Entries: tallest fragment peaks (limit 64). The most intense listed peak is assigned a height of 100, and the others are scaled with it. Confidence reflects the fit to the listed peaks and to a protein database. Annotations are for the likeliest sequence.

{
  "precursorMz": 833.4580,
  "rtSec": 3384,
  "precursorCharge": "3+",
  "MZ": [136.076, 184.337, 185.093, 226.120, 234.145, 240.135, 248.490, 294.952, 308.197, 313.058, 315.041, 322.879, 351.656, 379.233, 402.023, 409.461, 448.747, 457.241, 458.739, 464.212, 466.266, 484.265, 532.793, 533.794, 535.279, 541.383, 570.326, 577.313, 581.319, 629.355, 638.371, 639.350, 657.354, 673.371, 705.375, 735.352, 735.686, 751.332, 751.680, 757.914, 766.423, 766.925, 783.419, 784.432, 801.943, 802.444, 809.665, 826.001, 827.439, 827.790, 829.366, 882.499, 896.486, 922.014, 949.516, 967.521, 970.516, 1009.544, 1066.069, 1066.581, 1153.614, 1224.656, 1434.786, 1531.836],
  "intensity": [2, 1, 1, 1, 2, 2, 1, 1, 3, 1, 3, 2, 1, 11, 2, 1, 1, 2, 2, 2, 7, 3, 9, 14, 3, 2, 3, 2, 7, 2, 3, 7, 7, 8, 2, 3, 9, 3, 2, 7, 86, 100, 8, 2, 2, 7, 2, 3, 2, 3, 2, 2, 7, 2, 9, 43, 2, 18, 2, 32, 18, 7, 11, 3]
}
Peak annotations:
- 234.145: y2
- 783.419: y7
- 882.499: y8
- 1066.581: y10
- 533.794: y10++
- 1153.614: y11
- 577.313: y11++
- 1224.656: y12
- 1434.786: y14
- 1531.836: y15
- 766.423: y15++
- 801.943: y16++
- 457.241: b5
- 570.326: b6
- 657.354: b7
- 896.486: b10
- 967.521: b11
- 757.914: y15-NH3++
- 639.350: b7-H2O
- 949.516: b11-H2O
- 827.790: precursor-NH3+++
- 185.093: int SP
- 240.135: int PAA
- 308.197: int PPL
- 379.233: int APPL
- 466.266: int PPLAS
- 766.925: y15++ isotope
Top hit: LASGQLSPAAAPPLASPSVFTSTLSK
Certainty: 90%
Modified residues: none
Molecular formula: C112H184N28O36
Calculated mass: 2497.3428 Da
Error: +3.7 ppm
Intensity explained: 77%
Bond coverage: 12 of 25

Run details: This sample is of Homo sapiens origin. Precursor fragmentation: HCD.